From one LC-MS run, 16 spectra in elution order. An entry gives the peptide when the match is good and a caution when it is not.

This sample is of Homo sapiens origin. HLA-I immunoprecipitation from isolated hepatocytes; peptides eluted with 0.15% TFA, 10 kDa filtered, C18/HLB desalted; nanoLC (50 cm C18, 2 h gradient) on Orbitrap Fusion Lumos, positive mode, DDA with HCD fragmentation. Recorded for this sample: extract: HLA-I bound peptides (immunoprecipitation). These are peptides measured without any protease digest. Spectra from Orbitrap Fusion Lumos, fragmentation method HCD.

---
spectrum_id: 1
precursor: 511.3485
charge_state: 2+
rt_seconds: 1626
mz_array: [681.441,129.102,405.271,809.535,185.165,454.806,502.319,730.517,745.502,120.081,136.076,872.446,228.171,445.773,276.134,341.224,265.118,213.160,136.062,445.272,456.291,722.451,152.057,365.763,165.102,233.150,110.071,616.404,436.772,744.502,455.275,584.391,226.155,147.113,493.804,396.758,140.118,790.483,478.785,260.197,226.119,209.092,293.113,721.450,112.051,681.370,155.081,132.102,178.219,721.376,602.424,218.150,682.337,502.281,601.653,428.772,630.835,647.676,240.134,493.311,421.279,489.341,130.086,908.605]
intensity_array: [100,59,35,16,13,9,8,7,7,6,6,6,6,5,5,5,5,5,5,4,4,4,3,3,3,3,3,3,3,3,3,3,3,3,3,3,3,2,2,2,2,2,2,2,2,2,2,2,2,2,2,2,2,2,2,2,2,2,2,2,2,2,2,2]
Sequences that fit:
1. IVKPKPRAL (0.95)
Marked peaks: [(132.102, "y1"), (185.165, "a2"), (213.160, "b2"), (226.155, "int(KP)"), (228.171, "int(VK)"), (341.224, "y6++"), (396.758, "y7-NH3++"), (405.271, "y7++"), (421.279, "b4-NH3"), (454.806, "y8++"), (456.291, "y4"), (584.391, "y5"), (681.441, "y6"), (809.535, "y7"), (908.605, "y8")]

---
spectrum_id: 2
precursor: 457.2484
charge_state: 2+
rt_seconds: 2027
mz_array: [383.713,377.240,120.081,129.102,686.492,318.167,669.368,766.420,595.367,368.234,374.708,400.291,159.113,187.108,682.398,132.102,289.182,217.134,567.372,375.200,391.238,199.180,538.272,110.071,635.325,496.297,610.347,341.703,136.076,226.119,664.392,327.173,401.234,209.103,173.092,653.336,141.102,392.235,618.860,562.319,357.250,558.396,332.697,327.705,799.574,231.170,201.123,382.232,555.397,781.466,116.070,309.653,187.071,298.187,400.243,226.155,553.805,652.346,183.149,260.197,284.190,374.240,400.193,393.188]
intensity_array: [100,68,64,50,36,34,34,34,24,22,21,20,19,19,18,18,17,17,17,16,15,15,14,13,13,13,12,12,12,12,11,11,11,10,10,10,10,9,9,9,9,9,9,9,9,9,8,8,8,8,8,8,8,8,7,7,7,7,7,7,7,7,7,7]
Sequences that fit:
1. FPGTHNKL (0.90)
Marked peaks: [(110.071, "imm. H"), (120.081, "imm. F"), (132.102, "y1"), (217.134, "a2"), (260.197, "y2"), (374.240, "y3"), (374.708, "y7-H2O++"), (375.200, "y7-NH3++"), (383.713, "y7++"), (393.188, "int(PGTH)"), (635.325, "int(PGTHNK)"), (652.346, "y6-NH3"), (669.368, "y6"), (766.420, "y7")]

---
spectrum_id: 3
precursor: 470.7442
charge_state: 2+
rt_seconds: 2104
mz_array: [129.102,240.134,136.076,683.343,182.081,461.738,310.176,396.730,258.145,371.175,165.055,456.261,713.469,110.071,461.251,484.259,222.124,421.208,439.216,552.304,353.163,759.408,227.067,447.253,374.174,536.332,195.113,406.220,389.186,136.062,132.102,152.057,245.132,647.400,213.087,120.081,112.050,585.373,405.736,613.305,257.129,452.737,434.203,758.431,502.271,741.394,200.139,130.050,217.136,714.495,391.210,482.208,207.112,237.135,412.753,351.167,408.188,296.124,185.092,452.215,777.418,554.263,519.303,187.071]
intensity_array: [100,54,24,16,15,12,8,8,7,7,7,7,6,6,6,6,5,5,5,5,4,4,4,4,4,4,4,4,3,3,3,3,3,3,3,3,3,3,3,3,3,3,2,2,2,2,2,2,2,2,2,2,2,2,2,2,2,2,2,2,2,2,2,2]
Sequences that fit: no reliable match

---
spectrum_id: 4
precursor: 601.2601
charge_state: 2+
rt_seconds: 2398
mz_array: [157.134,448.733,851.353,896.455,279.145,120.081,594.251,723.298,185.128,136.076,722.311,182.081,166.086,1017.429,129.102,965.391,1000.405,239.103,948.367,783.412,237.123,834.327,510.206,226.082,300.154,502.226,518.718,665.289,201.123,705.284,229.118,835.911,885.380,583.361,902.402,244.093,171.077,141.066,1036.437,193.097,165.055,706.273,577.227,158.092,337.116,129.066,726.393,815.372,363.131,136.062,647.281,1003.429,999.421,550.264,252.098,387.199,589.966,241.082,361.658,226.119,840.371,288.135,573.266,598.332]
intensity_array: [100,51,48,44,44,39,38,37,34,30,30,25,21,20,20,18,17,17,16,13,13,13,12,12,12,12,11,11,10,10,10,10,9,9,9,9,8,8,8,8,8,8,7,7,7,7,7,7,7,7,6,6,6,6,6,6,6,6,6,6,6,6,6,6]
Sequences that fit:
1. QTSGYQGGEQF (0.35)
2. QTSGYQGEGQF (0.10)
Marked peaks for the first candidate: [(120.081, "imm. F"), (136.076, "imm. Y"), (166.086, "y1"), (647.281, "b6-H2O"), (665.289, "b6"), (705.284, "b7-NH3"), (722.311, "b7"), (885.380, "y8"), (1036.437, "b10")]

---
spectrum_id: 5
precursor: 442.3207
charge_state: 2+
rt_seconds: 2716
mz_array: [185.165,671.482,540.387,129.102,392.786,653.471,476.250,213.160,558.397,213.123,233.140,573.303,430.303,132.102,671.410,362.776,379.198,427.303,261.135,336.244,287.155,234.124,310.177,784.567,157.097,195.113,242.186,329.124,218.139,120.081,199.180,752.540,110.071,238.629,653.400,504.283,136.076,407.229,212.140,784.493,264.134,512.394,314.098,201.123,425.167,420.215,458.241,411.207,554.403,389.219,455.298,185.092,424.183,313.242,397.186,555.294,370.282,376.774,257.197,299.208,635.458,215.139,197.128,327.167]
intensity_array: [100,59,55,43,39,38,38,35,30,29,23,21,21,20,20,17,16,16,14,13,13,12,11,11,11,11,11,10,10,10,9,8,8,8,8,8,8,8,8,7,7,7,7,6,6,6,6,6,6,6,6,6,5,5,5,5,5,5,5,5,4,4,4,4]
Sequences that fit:
1. VLLKKAVL (0.95)
Marked peaks: [(132.102, "y1"), (185.165, "a2"), (213.160, "b2"), (299.208, "int(KAV)"), (336.244, "y6++"), (370.282, "int(LKK)"), (376.774, "b7++"), (392.786, "y7++"), (427.303, "int(KKAV)"), (430.303, "y4"), (558.397, "y5"), (635.458, "b6-H2O"), (653.471, "b6"), (671.482, "y6"), (752.540, "b7"), (784.567, "y7")]

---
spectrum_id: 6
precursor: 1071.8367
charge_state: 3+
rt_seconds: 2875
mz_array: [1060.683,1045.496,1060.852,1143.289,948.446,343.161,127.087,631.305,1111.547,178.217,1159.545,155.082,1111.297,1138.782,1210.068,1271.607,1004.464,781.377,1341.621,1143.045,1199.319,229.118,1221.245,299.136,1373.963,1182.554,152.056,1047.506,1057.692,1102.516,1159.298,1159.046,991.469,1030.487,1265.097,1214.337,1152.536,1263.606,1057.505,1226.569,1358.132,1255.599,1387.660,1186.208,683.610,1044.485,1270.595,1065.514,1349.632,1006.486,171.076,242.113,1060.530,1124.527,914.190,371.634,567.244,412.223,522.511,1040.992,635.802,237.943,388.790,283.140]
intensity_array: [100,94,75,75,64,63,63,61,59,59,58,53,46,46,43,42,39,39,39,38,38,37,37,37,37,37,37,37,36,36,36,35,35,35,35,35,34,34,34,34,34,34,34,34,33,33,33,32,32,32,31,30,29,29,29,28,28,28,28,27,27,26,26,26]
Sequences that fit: unidentified

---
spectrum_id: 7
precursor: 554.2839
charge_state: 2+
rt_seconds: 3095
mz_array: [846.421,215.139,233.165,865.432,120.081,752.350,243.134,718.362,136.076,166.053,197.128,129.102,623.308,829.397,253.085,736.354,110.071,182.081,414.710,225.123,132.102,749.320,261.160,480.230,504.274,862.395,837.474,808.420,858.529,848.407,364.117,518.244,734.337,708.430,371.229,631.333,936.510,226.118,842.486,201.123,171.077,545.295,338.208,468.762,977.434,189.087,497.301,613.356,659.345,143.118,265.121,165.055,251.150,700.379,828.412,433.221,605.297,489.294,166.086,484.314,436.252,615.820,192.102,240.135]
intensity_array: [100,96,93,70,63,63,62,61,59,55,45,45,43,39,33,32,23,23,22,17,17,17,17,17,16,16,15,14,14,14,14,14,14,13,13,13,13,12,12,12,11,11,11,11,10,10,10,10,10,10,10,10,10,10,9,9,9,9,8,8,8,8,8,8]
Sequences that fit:
1. ELLEKIESM(ox) (0.98)
Marked peaks: [(166.053, "y1"), (189.087, "y2-CH4SO"), (215.139, "a2"), (225.123, "b2-H2O"), (243.134, "b2"), (253.085, "y2"), (338.208, "b3-H2O"), (364.117, "y3-H2O"), (371.229, "int(LEK)"), (433.221, "y7++"), (484.314, "int(LLEK)"), (605.297, "y5-H2O"), (613.356, "b5"), (623.308, "y5"), (708.430, "b6-H2O"), (734.337, "y6-H2O"), (752.350, "y6"), (837.474, "b7-H2O"), (848.407, "y7-NH3"), (865.432, "y7")]

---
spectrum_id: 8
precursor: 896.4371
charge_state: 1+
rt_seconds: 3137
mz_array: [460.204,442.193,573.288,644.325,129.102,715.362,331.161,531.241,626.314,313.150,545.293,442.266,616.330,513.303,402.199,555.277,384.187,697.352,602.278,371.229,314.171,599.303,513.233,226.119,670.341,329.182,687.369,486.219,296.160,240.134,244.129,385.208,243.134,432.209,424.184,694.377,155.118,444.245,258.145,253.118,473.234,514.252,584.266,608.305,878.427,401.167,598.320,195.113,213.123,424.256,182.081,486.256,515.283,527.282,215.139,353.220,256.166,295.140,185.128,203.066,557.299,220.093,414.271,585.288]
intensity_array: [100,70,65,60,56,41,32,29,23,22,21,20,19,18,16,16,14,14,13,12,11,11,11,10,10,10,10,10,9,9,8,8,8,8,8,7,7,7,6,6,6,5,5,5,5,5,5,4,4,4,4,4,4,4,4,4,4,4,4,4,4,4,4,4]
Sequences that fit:
1. SDKELAAY (0.95)
Marked peaks: [(182.081, "y1"), (185.128, "int(LA)"), (203.066, "b2"), (215.139, "int(EL-CO)"), (240.134, "int(KE-H2O)"), (243.134, "int(EL)"), (244.129, "int(DK)"), (253.118, "y2"), (256.166, "int(LAA)"), (258.145, "int(KE)"), (296.160, "int(ELA-H2O)"), (314.171, "int(ELA)"), (331.161, "b3"), (353.220, "int(KEL-H2O)"), (371.229, "int(KEL)"), (385.208, "int(ELAA)"), (432.209, "a4"), (442.193, "b4-H2O"), (442.266, "int(KELA)"), (460.204, "b4"), (486.256, "int(DKEL)"), (545.293, "a5"), (555.277, "b5-H2O"), (573.288, "b5"), (616.330, "a6"), (626.314, "b6-H2O"), (644.325, "b6"), (687.369, "a7"), (694.377, "y6"), (697.352, "b7-H2O"), (715.362, "b7"), (878.427, "p-H2O")]

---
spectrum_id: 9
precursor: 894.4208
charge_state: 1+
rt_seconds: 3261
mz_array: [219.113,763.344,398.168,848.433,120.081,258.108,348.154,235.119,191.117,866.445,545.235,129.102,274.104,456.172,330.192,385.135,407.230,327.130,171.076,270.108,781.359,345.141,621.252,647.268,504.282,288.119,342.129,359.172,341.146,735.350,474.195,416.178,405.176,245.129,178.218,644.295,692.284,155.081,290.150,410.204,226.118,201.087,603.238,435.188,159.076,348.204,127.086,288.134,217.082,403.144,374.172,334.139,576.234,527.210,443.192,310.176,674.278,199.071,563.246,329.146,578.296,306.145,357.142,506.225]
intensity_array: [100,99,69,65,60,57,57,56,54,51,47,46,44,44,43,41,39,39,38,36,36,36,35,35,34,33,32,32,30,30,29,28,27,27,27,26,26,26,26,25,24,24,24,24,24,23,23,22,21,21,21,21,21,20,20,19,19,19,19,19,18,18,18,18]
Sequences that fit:
1. FAESADAAL (0.90)
Marked peaks: [(120.081, "imm. F"), (191.117, "a2"), (219.113, "b2"), (348.154, "b3"), (435.188, "b4"), (506.225, "b5"), (603.238, "b6-H2O"), (621.252, "b6"), (674.278, "b7-H2O"), (692.284, "b7")]

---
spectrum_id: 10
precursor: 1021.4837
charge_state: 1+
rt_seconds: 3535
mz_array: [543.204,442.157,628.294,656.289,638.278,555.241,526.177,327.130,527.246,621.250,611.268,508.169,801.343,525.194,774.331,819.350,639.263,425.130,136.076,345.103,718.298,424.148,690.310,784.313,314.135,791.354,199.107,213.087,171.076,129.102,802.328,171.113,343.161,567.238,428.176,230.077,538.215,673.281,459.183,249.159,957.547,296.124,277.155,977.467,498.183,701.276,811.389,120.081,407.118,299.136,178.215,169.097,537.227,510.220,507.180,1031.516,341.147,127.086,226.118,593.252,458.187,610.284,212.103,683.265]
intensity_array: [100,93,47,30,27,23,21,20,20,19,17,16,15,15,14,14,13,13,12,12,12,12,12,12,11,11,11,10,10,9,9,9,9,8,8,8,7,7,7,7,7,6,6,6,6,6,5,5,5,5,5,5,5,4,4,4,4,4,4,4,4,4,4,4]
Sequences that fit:
1. TPDNDIYIA (0.95)
Marked peaks: [(136.076, "imm. Y"), (171.113, "a2"), (199.107, "b2"), (314.135, "b3"), (327.130, "int(PDN)"), (343.161, "int(NDI)"), (345.103, "int(DND)"), (428.176, "b4"), (442.157, "int(PDND)"), (458.187, "int(DNDI)"), (525.194, "b5-H2O"), (526.177, "b5-NH3"), (543.204, "b5"), (555.241, "int(PDNDI)"), (628.294, "a6"), (638.278, "b6-H2O"), (639.263, "b6-NH3"), (656.289, "b6"), (791.354, "a7"), (801.343, "b7-H2O"), (802.328, "b7-NH3"), (819.350, "b7")]

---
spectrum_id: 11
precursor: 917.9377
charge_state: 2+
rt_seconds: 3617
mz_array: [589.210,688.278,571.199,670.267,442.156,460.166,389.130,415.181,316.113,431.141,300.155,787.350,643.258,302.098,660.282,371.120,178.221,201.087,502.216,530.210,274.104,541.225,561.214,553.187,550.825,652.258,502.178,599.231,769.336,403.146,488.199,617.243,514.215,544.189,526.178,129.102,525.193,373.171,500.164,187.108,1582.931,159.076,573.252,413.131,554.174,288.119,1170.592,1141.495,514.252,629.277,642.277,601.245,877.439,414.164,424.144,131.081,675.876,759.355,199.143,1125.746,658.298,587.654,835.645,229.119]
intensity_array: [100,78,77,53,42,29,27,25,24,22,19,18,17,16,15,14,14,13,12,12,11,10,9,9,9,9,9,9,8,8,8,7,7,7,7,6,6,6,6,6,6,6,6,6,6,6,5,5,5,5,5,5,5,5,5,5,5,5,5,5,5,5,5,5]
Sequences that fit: none found

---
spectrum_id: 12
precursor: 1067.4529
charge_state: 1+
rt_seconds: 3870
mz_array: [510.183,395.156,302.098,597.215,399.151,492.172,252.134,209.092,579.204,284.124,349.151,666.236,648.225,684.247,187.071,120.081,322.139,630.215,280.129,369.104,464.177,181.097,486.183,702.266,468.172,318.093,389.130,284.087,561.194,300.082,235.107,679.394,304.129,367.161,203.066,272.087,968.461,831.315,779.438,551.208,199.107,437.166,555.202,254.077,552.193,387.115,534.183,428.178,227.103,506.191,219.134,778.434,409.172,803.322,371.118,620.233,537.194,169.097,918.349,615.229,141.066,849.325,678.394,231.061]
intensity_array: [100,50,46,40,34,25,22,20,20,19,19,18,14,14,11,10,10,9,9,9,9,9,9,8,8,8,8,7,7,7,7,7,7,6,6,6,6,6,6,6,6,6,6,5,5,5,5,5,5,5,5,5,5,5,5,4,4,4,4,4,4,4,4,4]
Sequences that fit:
1. EPADDSSFSL (0.90)
Marked peaks: [(120.081, "imm. F"), (199.107, "a2"), (219.134, "y2"), (227.103, "b2"), (284.124, "int(PAD)"), (300.082, "int(DDS-H2O)"), (302.098, "int(ADD)"), (304.129, "int(SSF-H2O)"), (318.093, "int(DDS)"), (322.139, "int(SSF)"), (389.130, "int(ADDS)"), (399.151, "int(PADD)"), (409.172, "int(SSFS)"), (437.166, "int(DSSF)"), (486.183, "int(PADDS)"), (510.183, "b5-H2O"), (597.215, "b6-H2O"), (615.229, "b6"), (684.247, "b7-H2O"), (831.315, "b8-H2O"), (849.325, "b8"), (918.349, "b9-H2O")]

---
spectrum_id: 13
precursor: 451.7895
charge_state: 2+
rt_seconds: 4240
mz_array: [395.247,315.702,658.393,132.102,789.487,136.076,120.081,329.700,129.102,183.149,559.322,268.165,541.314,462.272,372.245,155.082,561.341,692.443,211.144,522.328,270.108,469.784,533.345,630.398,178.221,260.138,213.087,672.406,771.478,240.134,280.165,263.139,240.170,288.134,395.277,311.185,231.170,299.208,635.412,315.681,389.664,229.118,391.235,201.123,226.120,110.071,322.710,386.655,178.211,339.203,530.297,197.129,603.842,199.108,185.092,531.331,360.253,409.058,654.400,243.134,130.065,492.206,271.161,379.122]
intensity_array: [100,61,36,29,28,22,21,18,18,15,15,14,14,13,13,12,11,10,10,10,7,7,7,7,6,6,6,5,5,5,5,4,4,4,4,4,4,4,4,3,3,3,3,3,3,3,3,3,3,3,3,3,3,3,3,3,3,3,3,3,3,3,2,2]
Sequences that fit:
1. IPGIKYVL (0.90)
Marked peaks: [(132.102, "y1"), (136.076, "imm. Y"), (155.082, "int(PG)"), (183.149, "a2"), (211.144, "b2"), (231.170, "y2"), (240.170, "a3"), (263.139, "int(YV)"), (268.165, "b3"), (299.208, "int(GIK)"), (391.235, "int(KYV)"), (395.247, "y7++"), (462.272, "int(GIKY)"), (522.328, "y4"), (559.322, "int(PGIKY)"), (635.412, "y5"), (654.400, "b6-H2O"), (658.393, "int(PGIKYV)"), (672.406, "b6"), (771.478, "b7"), (789.487, "y7")]

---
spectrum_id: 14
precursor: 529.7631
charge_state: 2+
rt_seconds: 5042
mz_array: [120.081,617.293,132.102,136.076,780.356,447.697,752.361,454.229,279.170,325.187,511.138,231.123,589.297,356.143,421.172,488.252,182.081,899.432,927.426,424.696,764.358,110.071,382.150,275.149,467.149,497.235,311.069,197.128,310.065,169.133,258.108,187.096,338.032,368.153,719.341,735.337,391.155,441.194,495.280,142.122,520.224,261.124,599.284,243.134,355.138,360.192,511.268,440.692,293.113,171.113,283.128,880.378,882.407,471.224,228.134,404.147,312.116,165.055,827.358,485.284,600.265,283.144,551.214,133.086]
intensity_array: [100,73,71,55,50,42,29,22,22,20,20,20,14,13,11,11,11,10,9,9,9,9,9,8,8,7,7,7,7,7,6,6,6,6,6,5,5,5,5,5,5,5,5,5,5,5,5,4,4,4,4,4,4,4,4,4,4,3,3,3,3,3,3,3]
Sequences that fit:
1. YPVQEYFL (0.95)
Marked peaks: [(120.081, "imm. F"), (132.102, "y1"), (136.076, "imm. Y"), (169.133, "int(PV-CO)"), (197.128, "int(PV)"), (228.134, "int(VQ)"), (258.108, "int(QE)"), (261.124, "b2"), (279.170, "y2"), (293.113, "int(EY)"), (325.187, "int(PVQ)"), (360.192, "b3"), (421.172, "int(QEY)"), (454.229, "int(PVQE)"), (471.224, "b4-NH3"), (488.252, "b4"), (589.297, "a5"), (599.284, "b5-H2O"), (600.265, "b5-NH3"), (617.293, "b5"), (752.361, "a6"), (764.358, "int(PVQEYF)"), (780.356, "b6"), (899.432, "a7"), (927.426, "b7")]

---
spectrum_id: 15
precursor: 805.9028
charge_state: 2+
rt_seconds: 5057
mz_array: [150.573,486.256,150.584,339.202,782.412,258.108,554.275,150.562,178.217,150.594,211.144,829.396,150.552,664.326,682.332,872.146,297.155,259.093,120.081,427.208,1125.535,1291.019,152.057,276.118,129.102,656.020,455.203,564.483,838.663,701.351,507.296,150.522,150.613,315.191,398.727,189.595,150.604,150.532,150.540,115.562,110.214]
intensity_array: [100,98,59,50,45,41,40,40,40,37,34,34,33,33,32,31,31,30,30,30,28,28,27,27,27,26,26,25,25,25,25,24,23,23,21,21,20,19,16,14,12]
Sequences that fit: not identified

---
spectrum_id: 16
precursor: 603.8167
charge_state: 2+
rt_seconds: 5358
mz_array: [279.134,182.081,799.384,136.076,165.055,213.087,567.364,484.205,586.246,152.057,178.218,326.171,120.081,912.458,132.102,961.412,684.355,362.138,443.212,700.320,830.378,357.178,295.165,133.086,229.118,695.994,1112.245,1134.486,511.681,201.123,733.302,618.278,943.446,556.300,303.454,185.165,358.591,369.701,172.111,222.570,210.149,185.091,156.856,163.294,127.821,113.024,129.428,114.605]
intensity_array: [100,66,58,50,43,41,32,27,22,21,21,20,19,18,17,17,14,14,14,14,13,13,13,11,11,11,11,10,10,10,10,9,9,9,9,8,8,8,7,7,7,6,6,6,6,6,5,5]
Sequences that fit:
1. VLDDIQDLIY (0.98)
Marked peaks: [(136.076, "imm. Y"), (182.081, "y1"), (185.165, "a2"), (295.165, "y2"), (357.178, "int(DIQ)"), (443.212, "b4"), (556.300, "b5"), (684.355, "b6"), (799.384, "b7"), (912.458, "b8")]